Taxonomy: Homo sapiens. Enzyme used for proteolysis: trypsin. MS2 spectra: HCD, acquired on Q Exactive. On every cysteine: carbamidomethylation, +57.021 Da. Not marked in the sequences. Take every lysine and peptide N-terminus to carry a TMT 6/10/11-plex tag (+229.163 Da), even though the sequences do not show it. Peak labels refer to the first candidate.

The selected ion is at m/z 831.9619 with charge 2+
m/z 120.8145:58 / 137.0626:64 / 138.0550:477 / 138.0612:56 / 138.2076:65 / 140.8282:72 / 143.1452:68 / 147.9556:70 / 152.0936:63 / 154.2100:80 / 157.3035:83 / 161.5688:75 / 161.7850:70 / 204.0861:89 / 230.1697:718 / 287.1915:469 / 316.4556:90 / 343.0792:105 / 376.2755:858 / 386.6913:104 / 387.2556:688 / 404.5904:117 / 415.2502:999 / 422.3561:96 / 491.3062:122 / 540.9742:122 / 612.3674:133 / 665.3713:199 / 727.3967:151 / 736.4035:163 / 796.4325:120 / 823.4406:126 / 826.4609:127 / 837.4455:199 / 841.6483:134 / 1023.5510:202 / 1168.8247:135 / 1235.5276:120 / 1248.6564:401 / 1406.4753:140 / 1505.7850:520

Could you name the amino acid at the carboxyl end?
Lysine [K].

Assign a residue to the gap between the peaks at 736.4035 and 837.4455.
Observed difference: 101.0420. Matching residue: threonine (T). Residue mass: 101.0477.

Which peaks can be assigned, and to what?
{"376.2755": "y1", "491.3062": "y2", "665.3713": "y4", "736.4035": "y5", "837.4455": "y6", "1023.5510": "y8", "1248.6564": "y10", "287.1915": "b1", "415.2502": "b2", "727.3967": "b5", "826.4609": "b6", "387.2556": "a2", "823.4406": "parent-NH3 2+", "230.1697": "intact tag"}

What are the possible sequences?
GQPQSVTASSDK (highly likely, 90%)

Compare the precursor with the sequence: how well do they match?
The mass error is +6.2 ppm, as the calculated m/z is 831.9568.

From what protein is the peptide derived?
ADP-ribosylation factor GTPase-activating protein 1 (ARFGAP1, Q8N6T3), residues 151 to 162.

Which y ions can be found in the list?
y1, y2, y4, y5, y6, y8 and y10.